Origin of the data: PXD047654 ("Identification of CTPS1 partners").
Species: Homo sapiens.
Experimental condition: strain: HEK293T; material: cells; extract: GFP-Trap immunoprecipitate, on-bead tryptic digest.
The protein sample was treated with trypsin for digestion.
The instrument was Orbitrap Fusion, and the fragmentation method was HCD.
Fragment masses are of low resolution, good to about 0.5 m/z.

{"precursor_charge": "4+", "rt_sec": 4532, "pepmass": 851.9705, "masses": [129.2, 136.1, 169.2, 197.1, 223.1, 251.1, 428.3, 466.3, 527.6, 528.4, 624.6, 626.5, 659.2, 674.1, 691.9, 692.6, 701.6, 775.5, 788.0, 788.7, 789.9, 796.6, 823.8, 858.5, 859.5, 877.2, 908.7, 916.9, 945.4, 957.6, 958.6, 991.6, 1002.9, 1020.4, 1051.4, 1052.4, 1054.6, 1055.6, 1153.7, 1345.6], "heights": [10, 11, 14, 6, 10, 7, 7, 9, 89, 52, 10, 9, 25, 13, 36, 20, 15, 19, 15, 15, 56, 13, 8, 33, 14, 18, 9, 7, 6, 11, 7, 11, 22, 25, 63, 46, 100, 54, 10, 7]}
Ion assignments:
m/z 1054.6: y10
m/z 527.6: y5
m/z 1055.6: y10 isotope
m/z 858.5: y8
m/z 859.5: y8 isotope
m/z 136.1: immonium Y
m/z 957.6: y9
m/z 1153.7: y11
m/z 129.2: y1-H2O
m/z 223.1: a2
m/z 908.7: b9-H2O
m/z 428.3: b4-NH3
m/z 251.1: b2
m/z 1345.6: y25^2+
m/z 958.6: y9 isotope
m/z 945.4: y18-H2O^2+
Suggested sequence: YSPPAISPLVSEKQVEVKEGLVPVSEDPVAIK
Chance of being right: 90%
Modified residues: none
Chemical formula: C155H254N36O49
Monoisotopic mass: 3403.8490 Da
Precursor mass error: +1.1 ppm
Bonds covered: 7 of 31
Protein match: Ubiquitin carboxyl-terminal hydrolase 10 (USP10, Q14694)
Location: 364-395
Organism: Homo sapiens
Residues the ladder does not order: Y1-S2, P3-S7, P8-L21, S25-D27, P28-K32